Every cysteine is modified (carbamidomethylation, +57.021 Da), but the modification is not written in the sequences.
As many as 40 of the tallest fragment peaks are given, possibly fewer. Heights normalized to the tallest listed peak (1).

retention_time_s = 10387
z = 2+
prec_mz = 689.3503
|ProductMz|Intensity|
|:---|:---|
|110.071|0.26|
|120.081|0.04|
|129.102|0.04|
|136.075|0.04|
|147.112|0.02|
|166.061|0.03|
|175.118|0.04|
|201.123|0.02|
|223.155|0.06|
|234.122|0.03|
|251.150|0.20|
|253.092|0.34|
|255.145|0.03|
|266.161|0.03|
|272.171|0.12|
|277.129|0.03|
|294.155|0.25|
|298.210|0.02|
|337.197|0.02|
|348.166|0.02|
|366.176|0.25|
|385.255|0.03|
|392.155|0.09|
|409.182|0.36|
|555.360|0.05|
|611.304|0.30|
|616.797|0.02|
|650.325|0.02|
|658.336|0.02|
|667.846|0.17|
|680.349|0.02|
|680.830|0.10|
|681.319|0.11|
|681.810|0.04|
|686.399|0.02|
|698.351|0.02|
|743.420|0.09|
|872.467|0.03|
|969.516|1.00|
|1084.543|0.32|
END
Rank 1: (+43.01)-LHDPEGMGIIPR
Certainty: 99%
Other possibilities: none
PTMs: carbamylation on the N-terminus; Formula: C59H96N18O18S; Error: -0.7 ppm; Intensity explained: 73%; Organism: Homo sapiens
Peaks accounted for:
* 110.071 = imm(H)
* 129.102 = a1
* 175.118 = y1
* 253.092 = internal HD
* 255.145 = y2-17
* 266.161 = a2
* 272.171 = y2
* 294.155 = b2
* 385.255 = y3
* 409.182 = b3
* 555.360 = y5
* 611.304 = y11^2
* 680.349 = precursor-18^2
* 680.830 = precursor-17^2
* 686.399 = y6
* 743.420 = y7
* 872.467 = y8
* 969.516 = y9
* 1084.543 = y10

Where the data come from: Sample source (organism): Homo sapiens. Conditions of this sample: material: cell line; strain: 59M. The sample was digested using trypsin. Acquired with HCD fragmentation.